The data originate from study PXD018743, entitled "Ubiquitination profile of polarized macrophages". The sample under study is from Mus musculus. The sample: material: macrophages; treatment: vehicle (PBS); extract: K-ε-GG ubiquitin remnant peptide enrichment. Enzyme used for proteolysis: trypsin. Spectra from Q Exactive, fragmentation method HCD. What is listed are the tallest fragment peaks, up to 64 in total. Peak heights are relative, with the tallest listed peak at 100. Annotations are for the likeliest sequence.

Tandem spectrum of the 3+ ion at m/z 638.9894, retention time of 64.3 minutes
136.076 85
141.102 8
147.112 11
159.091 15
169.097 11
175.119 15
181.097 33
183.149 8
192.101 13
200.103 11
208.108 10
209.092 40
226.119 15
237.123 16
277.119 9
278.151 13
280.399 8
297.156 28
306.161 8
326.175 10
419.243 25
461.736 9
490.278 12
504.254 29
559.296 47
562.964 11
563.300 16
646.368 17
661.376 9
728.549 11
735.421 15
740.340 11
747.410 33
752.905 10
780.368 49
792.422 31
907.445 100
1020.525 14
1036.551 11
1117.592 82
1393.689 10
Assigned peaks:
175.119 → y1 +R
306.161 → y2 +M
419.243 → y3 +L
661.376 → y4 +K[GG]
792.422 → y5 +M
907.445 → y6 +D
1020.525 → y7 +L
1117.592 → y8 +P
559.296 → y8++
1393.689 → y10 +FE
226.119 → b2 +QP
208.108 → b2-H2O
209.092 → b2-NH3
504.254 → b5-H2O
780.368 → b7-H2O
740.340 → b12-NH3++
141.102 → int(PA-CO)
169.097 → int(PA)
200.103 → int(AQ)
277.119 → int(FE)
297.156 → int(PAQ)
Candidate peptides: {"QPPAQFEPLDMK[GG]LMR": "99%"}
Elemental formula: C84H135N23O24S2 | Mass error: -1.5 ppm | Intensity explained: 61% | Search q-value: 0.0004 | From protein: DNA replication licensing factor MCM7 (Mcm7, Q61881) | Residues: 546-560 | Protein's organism: Mus musculus